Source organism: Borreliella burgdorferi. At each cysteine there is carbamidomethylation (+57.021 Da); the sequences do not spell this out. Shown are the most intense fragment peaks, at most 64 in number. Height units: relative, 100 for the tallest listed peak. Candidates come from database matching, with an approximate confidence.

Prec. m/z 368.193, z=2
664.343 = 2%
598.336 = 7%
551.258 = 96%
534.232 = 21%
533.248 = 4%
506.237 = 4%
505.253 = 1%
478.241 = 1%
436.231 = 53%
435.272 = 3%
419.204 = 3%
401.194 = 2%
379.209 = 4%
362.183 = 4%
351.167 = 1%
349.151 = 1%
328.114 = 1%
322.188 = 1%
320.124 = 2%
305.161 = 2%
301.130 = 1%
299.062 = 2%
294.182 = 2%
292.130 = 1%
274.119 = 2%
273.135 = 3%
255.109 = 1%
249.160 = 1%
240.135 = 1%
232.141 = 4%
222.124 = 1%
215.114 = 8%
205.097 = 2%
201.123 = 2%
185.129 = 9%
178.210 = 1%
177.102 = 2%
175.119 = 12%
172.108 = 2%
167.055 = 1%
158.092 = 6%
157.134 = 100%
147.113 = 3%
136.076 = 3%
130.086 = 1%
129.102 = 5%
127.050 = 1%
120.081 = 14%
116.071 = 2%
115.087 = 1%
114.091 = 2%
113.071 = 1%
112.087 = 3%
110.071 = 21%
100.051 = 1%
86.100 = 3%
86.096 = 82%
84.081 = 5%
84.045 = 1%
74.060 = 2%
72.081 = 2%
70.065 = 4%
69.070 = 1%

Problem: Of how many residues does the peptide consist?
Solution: Residue count: 7.

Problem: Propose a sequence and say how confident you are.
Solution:
- AIN(+0.98)GFGR | near certain, 99%

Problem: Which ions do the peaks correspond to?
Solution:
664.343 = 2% [y6]
598.336 = 7% [unknown]
551.258 = 96% [y5]
534.232 = 21% [y5-NH3]
533.248 = 4% [unknown]
506.237 = 4% [unknown]
505.253 = 1% [unknown]
478.241 = 1% [unknown]
436.231 = 53% [y4]
435.272 = 3% [unknown]
419.204 = 3% [y4-NH3]
401.194 = 2% [unknown]
379.209 = 4% [y3]
362.183 = 4% [y3-NH3]
351.167 = 1% [unknown]
349.151 = 1% [unknown]
328.114 = 1% [unknown]
322.188 = 1% [unknown]
320.124 = 2% [internal N(+0.98)GF]
305.161 = 2% [unknown]
301.130 = 1% [unknown]
299.062 = 2% [unknown]
294.182 = 2% [unknown]
292.130 = 1% [unknown]
274.119 = 2% [unknown]
273.135 = 3% [unknown]
255.109 = 1% [unknown]
249.160 = 1% [unknown]
240.135 = 1% [unknown]
232.141 = 4% [y2]
222.124 = 1% [unknown]
215.114 = 8% [y2-NH3]
205.097 = 2% [internal GF]
201.123 = 2% [unknown]
185.129 = 9% [b2]
178.210 = 1% [unknown]
177.102 = 2% [internal GF-CO]
175.119 = 12% [y1]
172.108 = 2% [unknown]
167.055 = 1% [unknown]
158.092 = 6% [y1-NH3]
157.134 = 100% [a2]
147.113 = 3% [unknown]
136.076 = 3% [unknown]
130.086 = 1% [unknown]
129.102 = 5% [unknown]
127.050 = 1% [unknown]
120.081 = 14% [F immonium]
116.071 = 2% [unknown]
115.087 = 1% [unknown]
114.091 = 2% [unknown]
113.071 = 1% [unknown]
112.087 = 3% [R-NH3 immonium]
110.071 = 21% [unknown]
100.051 = 1% [unknown]
86.100 = 3% [unknown]
86.096 = 82% [L/I immonium]
84.081 = 5% [unknown]
84.045 = 1% [unknown]
74.060 = 2% [unknown]
72.081 = 2% [unknown]
70.065 = 4% [unknown]
69.070 = 1% [unknown]

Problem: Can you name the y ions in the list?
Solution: y1, y2, y3, y4, y5 and y6.

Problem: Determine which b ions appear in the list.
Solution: b2.

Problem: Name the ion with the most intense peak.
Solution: m/z 157.134 is due to a2, that is, the first 2 residues (AI), charge 1+, minus CO.

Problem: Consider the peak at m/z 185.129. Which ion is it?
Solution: mz=185.129; ion=b2; description=the first 2 residues (AI), charge 1+